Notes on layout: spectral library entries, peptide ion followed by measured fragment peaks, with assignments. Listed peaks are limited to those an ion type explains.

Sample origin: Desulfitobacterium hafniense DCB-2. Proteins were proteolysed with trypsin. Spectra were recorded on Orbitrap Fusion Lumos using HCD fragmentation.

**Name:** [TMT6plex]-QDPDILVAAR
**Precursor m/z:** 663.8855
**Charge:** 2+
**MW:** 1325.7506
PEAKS
1081.613 [4] "b8" | 1010.577 [7] "b7" | 969.540 [7] "y9" | 952.515 [2] "y9-NH3" |
911.508 [23] "b6" | 883.513 [3] "a6" | 854.513 [100] "y8" | 837.488 [2] "y8-NH3" |
836.503 [2] "y8-H2O" | 798.424 [30] "b5" | 770.429 [3] "a5" | 757.460 [3] "y7" |
740.433 [3] "y7-NH3" | 685.339 [48] "b4" | 655.374 [2] "precursor-NH3²⁺" | 654.881 [2] "precursor-H2O²⁺" |
642.433 [43] "y6" | 609.364 [2] "internal PDILVA" | 538.326 [3] "internal PDILV" | 529.349 [4] "y5" |
473.259 [56] "b2" | 441.200 [3] "internal DPDI" | 439.257 [9] "internal PDIL" | 416.264 [4] "y4" |
399.237 [2] "y4-NH3" | 358.231 [15] "b1" | 330.236 [10] "a1" | 328.116 [5] "internal DPD" |
326.246 [2] "internal ILV" | 326.173 [14] "internal PDI" | 317.195 [5] "y3" | 300.168 [6] "y3-NH3" |
284.198 [2] "internal LVA" | 246.157 [3] "y2" | 230.171 [22] "whole tag" | 229.131 [6] "y2-NH3" |
227.177 [3] "internal IL" | 213.161 [2] "internal LV" | 213.088 [11] "internal DP" | 175.120 [24] "y1" |
158.093 [7] "y1-NH3"
Confidence in the match: confident

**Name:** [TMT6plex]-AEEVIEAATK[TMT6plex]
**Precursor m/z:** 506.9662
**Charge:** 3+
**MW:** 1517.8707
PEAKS
971.531 [2] "b7" | 900.494 [12] "b6" | 872.499 [2] "a6" | 771.451 [29] "b5" |
748.446 [11] "y5" | 743.456 [3] "a5" | 730.435 [8] "y5-H2O" | 658.366 [100] "b4" |
640.355 [2] "b4-H2O" | 630.371 [16] "a4" | 619.402 [20] "y4" | 601.392 [7] "y4-H2O" |
559.296 [84] "b3" | 548.365 [29] "y3" | 531.302 [11] "a3" | 530.354 [9] "y3-H2O" |
477.327 [47] "y2" | 459.316 [3] "y2-H2O" | 430.253 [13] "b2" | 402.258 [3] "a2" |
376.278 [31] "y1" | 314.173 [1] "internal IEA" | 301.209 [4] "b1" | 301.199 [2] "y4-H2O²⁺" |
273.214 [2] "a1" | 265.680 [5] "y3-H2O²⁺" | 243.135 [7] "internal IE" | 239.167 [2] "y2²⁺" |
230.171 [15] "whole tag" | 215.140 [3] "internal IE-CO" | 201.088 [2] "internal EA" | 183.077 [2] "internal EA-H2O" |
173.093 [5] "internal AT" | 155.082 [2] "internal AT-H2O" | 145.098 [1] "internal AT-CO" | 143.082 [1] "internal AA" |
115.087 [2] "internal AA-CO" | 102.055 [9] "Imm-E"
Confidence in the match: confident

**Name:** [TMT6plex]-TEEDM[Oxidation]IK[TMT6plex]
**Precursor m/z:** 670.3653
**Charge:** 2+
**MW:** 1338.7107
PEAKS
945.513 [5] "y6-CH4SO" | 900.455 [6] "b6-CH4SO" | 851.370 [2] "b5" | 816.471 [4] "y5-CH4SO" |
787.371 [9] "b5-CH4SO" | 704.333 [31] "b4" | 687.427 [5] "y4-CH4SO" | 676.339 [7] "a4" |
661.360 [1] "precursor-H2O²⁺" | 638.366 [100] "precursor-CH4SO²⁺" | 636.399 [2] "y3" | 589.306 [6] "b3" |
572.400 [16] "y3-CH4SO" | 561.311 [4] "a3" | 489.362 [5] "y2" | 460.263 [7] "b2" |
432.268 [3] "a2" | 376.277 [12] "y1" | 331.219 [5] "b1" | 303.224 [4] "a1" |
230.171 [21] "whole tag"
Confidence in the match: confident

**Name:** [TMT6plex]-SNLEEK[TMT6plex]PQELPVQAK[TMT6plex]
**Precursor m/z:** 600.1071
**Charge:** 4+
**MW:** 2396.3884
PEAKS
813.963 [31] "b10²⁺" | 802.419 [12] "b5" | 771.496 [27] "y5" | 757.420 [70] "b9²⁺" |
692.899 [10] "b8²⁺" | 674.442 [17] "y4" | 657.416 [23] "y4-NH3" | 580.343 [96] "b6²⁺" |
575.374 [46] "y3" | 558.348 [21] "y3-NH3" | 544.332 [15] "b3" | 447.315 [48] "y2" |
431.247 [9] "b2" | 376.278 [61] "y1" | 355.163 [21] "internal PQE" | 325.188 [10] "internal PVQ" |
230.171 [100] "whole tag" | 102.055 [12] "Imm-E"
Confidence in the match: confident

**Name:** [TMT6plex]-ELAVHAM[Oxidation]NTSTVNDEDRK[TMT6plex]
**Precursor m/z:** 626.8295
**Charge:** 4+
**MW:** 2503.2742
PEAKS
1292.669 [3] "y9" | 1104.588 [3] "y7" | 1005.520 [5] "y6" | 988.493 [5] "y6-NH3" |
863.420 [4] "y13²⁺" | 850.501 [3] "b6" | 831.421 [29] "y13-CH4SO²⁺" | 827.901 [5] "y12²⁺" |
795.902 [28] "y12-CH4SO²⁺" | 779.464 [10] "b5" | 759.423 [3] "y4-NH3" | 754.383 [25] "y11²⁺" |
751.468 [4] "a5" | 745.872 [8] "y11-NH3²⁺" | 697.362 [14] "y10²⁺" | 646.838 [19] "y9²⁺" |
642.405 [100] "b4" | 630.380 [3] "y3-NH3" | 622.574 [3] "precursor-NH3⁴⁺" | 621.636 [3] "y14³⁺" |
614.410 [11] "a4" | 610.828 [8] "precursor-CH4SO⁴⁺" | 606.820 [3] "b9²⁺" | 603.323 [6] "y8²⁺" |
556.295 [4] "b8²⁺" | 552.798 [6] "y7²⁺" | 543.337 [72] "b3" | 532.379 [8] "y2" |
515.342 [7] "a3" | 503.264 [4] "y6²⁺" | 499.273 [4] "b7²⁺" | 472.299 [22] "b2" |
444.304 [3] "a2" | 425.754 [14] "b6²⁺" | 390.236 [39] "b5²⁺" | 388.728 [19] "y4²⁺" |
376.277 [10] "y1" | 359.214 [11] "b1" | 331.219 [3] "a1" | 324.207 [9] "y3²⁺" |
266.693 [14] "y2²⁺" | 230.171 [19] "whole tag" | 219.080 [3] "internal AM[Oxidation]" | 216.099 [3] "internal NT" |
209.104 [8] "internal HA" | 181.109 [5] "internal HA-CO" | 110.072 [72] "Imm-H"
Confidence in the match: confident

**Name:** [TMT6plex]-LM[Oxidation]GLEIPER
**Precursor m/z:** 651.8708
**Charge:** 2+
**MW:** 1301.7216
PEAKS
1064.623 [2] "b8-CH4SO" | 902.530 [2] "b6" | 896.491 [15] "y8-CH4SO" | 838.531 [10] "b6-CH4SO" |
813.453 [10] "y7" | 789.444 [8] "b5" | 756.432 [2] "y6" | 725.446 [32] "b5-CH4SO" |
660.401 [2] "b4" | 643.346 [2] "y5" | 632.406 [1] "a4" | 619.874 [100] "precursor-CH4SO²⁺" |
596.402 [8] "b4-CH4SO" | 547.316 [3] "b3" | 514.302 [20] "y4" | 497.276 [2] "y4-NH3" |
483.317 [6] "b3-CH4SO" | 426.295 [3] "b2-CH4SO" | 401.217 [12] "y3" | 384.191 [23] "y3-NH3" |
343.257 [12] "b1" | 315.262 [20] "a1" | 300.158 [1] "internal GLE" | 287.137 [3] "y2-NH3" |
230.172 [28] "whole tag" | 175.120 [27] "y1" | 158.093 [3] "y1-NH3"
Confidence in the match: confident